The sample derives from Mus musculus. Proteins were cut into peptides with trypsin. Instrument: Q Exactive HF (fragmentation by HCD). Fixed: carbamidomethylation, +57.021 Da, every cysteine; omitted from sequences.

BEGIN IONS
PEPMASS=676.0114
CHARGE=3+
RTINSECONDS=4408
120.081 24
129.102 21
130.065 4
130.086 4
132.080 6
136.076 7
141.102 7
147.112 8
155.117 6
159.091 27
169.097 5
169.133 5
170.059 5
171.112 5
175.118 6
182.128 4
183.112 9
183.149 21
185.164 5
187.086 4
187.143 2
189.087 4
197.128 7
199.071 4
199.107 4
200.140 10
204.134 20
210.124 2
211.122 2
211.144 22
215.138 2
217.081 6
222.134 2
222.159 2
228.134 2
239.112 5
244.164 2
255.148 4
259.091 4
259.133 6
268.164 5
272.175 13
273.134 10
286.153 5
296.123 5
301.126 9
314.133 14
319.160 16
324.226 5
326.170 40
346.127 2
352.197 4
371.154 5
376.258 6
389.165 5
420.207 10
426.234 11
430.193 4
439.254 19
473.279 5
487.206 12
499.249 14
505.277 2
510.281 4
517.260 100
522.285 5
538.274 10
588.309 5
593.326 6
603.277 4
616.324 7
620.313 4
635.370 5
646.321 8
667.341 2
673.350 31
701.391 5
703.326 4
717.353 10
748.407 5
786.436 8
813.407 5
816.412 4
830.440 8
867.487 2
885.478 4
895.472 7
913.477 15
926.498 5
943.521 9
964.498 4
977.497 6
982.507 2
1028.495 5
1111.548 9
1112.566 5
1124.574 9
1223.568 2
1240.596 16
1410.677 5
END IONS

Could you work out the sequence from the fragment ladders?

The neutral mass calculated from the precursor m/z 676.0114 and charge 3+ is 2025.012 Da.

y series read C-terminus first; origin at water plus a proton (19.018):
y1 147.112: +128.094 = K
y2 204.134: +57.022 = G
y3 319.160: +115.026 = D
y4 420.207: +101.047 = T
y5 517.260: +97.053 = P
y6 616.324: +99.064 = V
y7 673.350: +57.026 = G
y8 786.436: +113.086 = L/I
From: last y ion; to: whole peptide (MH+); difference: 1239.58 = a gap, left open

b series, N-terminal end first, starting from the mass of a proton (1.007):
b ion 538.274: +537.267 = a gap, left open
b ion 748.407: +210.133 = a gap that fits L/I + P (order open)
b ion 895.472: +147.065 = F
b ion 982.507: +87.035 = S
b ion 1111.548: +129.041 = E
b ion 1240.596: +129.048 = E

Putting the steps together: <537.267><210.133>FSEELGVPTDGK. This is not a full sequence. Any L could be I.

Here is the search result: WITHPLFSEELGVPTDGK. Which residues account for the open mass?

WITH accounts for the 537.267 gap (calc. 537.270).
PL accounts for the 210.133 gap (calc. 210.137).
The whole peptide comes to 2025.021 Da, against 2025.012 measured.

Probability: 99%
Marked peaks: 120.081 (imm. F) | 129.102 (y1-H2O) | 130.086 (y1-NH3) | 147.112 (y1) | 159.091 (imm. W) | 169.133 (internal VP-CO) | 171.112 (internal LG) | 183.149 (internal PL-CO) | 187.143 (internal IT-CO) | 189.087 (internal SE-CO) | 197.128 (internal VP) | 199.071 (internal SE-H2O) | 199.107 (internal PT) | 204.134 (y2) | 211.144 (internal PL) | 215.138 (internal IT) | 217.081 (internal SE) | 239.112 (internal TH) | 259.091 (internal EE) | 259.133 (y5^2) | 272.175 (a2) | 296.123 (internal PTD-H2O) | 314.133 (internal PTD) | 319.160 (y3) | 352.197 (internal ITH) | 371.154 (internal PTDG) | 420.207 (y4) | 499.249 (y5-H2O) | 510.281 (a4) | 517.260 (y5) | 538.274 (b4) | 616.324 (y6) | 673.350 (y7) | 703.326 (internal PLFSEE) | 748.407 (b6) | 786.436 (y8) | 813.407 (y15^2) | 867.487 (a7) | 895.472 (b7) | 964.498 (b8-H2O) | 982.507 (b8) | 1111.548 (b9) | 1240.596 (b10)